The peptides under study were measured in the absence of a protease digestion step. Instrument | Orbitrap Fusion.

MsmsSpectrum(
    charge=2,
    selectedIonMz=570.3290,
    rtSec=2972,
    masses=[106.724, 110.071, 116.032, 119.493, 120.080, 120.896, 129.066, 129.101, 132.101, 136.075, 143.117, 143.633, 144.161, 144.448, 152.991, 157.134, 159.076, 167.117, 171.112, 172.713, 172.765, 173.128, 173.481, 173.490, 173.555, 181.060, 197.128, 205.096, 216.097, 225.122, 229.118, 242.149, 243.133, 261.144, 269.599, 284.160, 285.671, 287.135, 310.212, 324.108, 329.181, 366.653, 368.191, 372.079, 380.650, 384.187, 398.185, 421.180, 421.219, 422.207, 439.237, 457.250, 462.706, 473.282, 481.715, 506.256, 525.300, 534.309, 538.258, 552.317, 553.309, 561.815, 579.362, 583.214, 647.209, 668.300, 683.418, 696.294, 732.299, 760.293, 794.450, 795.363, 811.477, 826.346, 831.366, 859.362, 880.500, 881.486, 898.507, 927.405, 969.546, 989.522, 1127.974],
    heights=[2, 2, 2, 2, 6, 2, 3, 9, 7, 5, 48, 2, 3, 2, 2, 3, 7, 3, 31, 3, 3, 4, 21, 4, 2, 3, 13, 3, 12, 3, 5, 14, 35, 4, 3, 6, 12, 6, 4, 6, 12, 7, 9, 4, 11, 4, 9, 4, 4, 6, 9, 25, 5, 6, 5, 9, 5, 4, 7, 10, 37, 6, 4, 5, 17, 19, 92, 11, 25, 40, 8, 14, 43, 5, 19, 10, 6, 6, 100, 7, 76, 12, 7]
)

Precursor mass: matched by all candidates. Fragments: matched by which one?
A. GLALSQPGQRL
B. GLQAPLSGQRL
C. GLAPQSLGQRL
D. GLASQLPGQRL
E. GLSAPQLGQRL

The answer is D, GLASQLPGQRL. Tally of matched b and y ions: 7 for A, 4 for B, 6 for C, 10 for D and 6 for E.

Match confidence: very high, 99%
Peaks accounted for:
y1: 132.101
y4: 473.282
y5^2: 285.671
y6: 683.418
y7: 811.477
y8: 898.507
y9: 969.546
b2: 171.112
b3: 242.149
b4: 329.181
y7-NH3: 794.450
y8-H2O: 880.500
y8-NH3: 881.486
b6-H2O: 552.317
a2: 143.117
p-NH3^2: 561.815
AS internal: 159.076
SQ internal: 216.097
ASQ internal: 287.135
PGQR internal: 439.237